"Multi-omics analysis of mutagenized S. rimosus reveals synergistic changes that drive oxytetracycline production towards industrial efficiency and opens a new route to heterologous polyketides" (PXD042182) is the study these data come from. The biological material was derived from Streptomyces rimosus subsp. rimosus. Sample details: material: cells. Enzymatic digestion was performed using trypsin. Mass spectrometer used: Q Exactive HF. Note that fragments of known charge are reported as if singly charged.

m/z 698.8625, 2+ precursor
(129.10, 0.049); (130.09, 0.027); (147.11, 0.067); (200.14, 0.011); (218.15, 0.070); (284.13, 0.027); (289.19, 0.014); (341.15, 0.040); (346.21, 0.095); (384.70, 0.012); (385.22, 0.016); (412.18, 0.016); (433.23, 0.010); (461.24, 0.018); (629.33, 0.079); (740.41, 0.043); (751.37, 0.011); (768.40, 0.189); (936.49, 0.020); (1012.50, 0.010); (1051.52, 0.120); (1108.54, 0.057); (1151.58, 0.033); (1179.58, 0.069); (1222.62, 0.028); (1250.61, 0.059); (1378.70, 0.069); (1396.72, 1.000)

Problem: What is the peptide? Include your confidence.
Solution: RVESGPAAPADGAAK
Probability: 0.99
Competing matches: none

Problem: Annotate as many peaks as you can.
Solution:
mz,ion
147.11,y1
218.15,y2
289.19,y3
346.21,y4
461.24,y5
629.33,y7
1012.50,y12
385.22,b3
768.40,b8
384.70,b8 2+
433.23,b9 2+
936.49,b10
1051.52,b11
1108.54,b12
1179.58,b13
1250.61,b14
129.10,y1-H2O
130.09,y1-NH3
200.14,y2-H2O
1222.62,y14-H2O
751.37,b8-NH3
740.41,a8
1151.58,a13
1396.72,prec
284.13,int(PAD)
341.15,int(PADG)
412.18,int(PADGA)

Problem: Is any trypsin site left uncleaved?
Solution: The sequence shows 1: after R1.

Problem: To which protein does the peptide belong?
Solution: Polyketide cyclase / dehydrase and lipid transport (SRIMR7_30360, A0ABY3Z8L5), residues 142 to 156.

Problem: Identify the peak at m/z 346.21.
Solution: m/z 346.21: y4, the last 4 residues (GAAK), charge 1+.